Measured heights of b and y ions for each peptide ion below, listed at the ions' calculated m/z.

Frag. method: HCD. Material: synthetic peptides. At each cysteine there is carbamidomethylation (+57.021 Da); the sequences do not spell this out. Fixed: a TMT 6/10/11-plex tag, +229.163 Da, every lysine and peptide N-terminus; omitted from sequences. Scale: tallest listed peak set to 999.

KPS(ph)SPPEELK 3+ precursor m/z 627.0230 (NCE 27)
#1 294.218 ... 999 = b1^2+
#2 376.276 ... 100 = y1
#3 426.243 ... 290 = b3^2+
#4 469.759 ... 500 = b4^2+
#5 471.279 ... 420 = y6^2+
#6 489.360 ... 120 = y2
#7 514.795 ... 30 = y7^2+
#8 518.286 ... 50 = b5^2+
#9 587.428 ... 180 = b1
#10 631.333 ... 140 = b7^2+
#11 646.820 ... 130 = y9^2+
#12 695.855 ... 70 = b8^2+
#13 752.397 ... 30 = b9^2+
#14 844.498 ... 110 = y5
#15 941.551 ... 330 = y6
#16 1028.583 ... 160 = y7
#17 1292.634 ... 60 = y9

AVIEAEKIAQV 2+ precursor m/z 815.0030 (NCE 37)
#1 118.086 ... 60 = y1
#2 246.145 ... 20 = y2
#3 301.207 ... 949 = b1
#4 400.276 ... 989 = b2
#5 513.360 ... 420 = b3
#6 600.374 ... 999 = b7^2+
#7 642.402 ... 919 = b4
#8 656.916 ... 739 = b8^2+
#9 692.434 ... 809 = b9^2+
#10 713.440 ... 210 = b5
#11 756.464 ... 559 = b10^2+
#12 787.524 ... 200 = y5
#13 842.482 ... 330 = b6
#14 916.567 ... 110 = y6
#15 987.604 ... 190 = y7
#16 1116.646 ... 200 = y8
#17 1199.740 ... 30 = b7
#18 1229.730 ... 270 = y9
#19 1328.799 ... 120 = y10
#20 1383.861 ... 20 = b9

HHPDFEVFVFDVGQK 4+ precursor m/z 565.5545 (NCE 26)
#1 252.671 ... 60 = y2^2+
#2 281.182 ... 70 = y3^2+
#3 330.716 ... 70 = y4^2+
#4 367.229 ... 10 = b1
#5 376.276 ... 400 = y1
#6 413.543 ... 10 = b8^3+
#7 432.222 ... 10 = b5^2+
#8 446.566 ... 30 = b9^3+
#9 461.763 ... 20 = y6^2+
#10 495.589 ... 10 = b10^3+
#11 496.743 ... 140 = b6^2+
#12 504.334 ... 270 = y2
#13 546.277 ... 569 = b7^2+
#14 561.356 ... 899 = y3
#15 619.811 ... 949 = b8^2+
#16 660.424 ... 90 = y4
#17 669.346 ... 689 = b9^2+
#18 716.368 ... 10 = b4
#19 742.880 ... 80 = b10^2+
#20 775.451 ... 80 = y5
#21 800.393 ... 999 = b11^2+
#22 849.927 ... 20 = b12^2+
#23 878.438 ... 20 = b13^2+
#24 922.520 ... 20 = y6
#25 992.479 ... 10 = b6
#26 1091.547 ... 30 = b7
#27 1238.616 ... 10 = b8

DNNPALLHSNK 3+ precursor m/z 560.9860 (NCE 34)
#1 345.197 ... 32 = b1
#2 357.708 ... 628 = y4^2+
#3 376.276 ... 113 = y1
#4 414.250 ... 113 = y5^2+
#5 459.240 ... 48 = b2
#6 470.793 ... 48 = y6^2+
#7 490.319 ... 290 = y2
#8 552.804 ... 113 = b8^2+
#9 554.837 ... 32 = y8^2+
#10 573.283 ... 564 = b3
#11 577.351 ... 999 = y3
#12 596.320 ... 64 = b9^2+
#13 653.341 ... 16 = b10^2+
#14 670.336 ... 32 = b4
#15 714.410 ... 467 = y4
#16 741.373 ... 467 = b5
#17 827.494 ... 161 = y5
#18 854.457 ... 451 = b6
#19 940.578 ... 48 = y6
#20 967.541 ... 338 = b7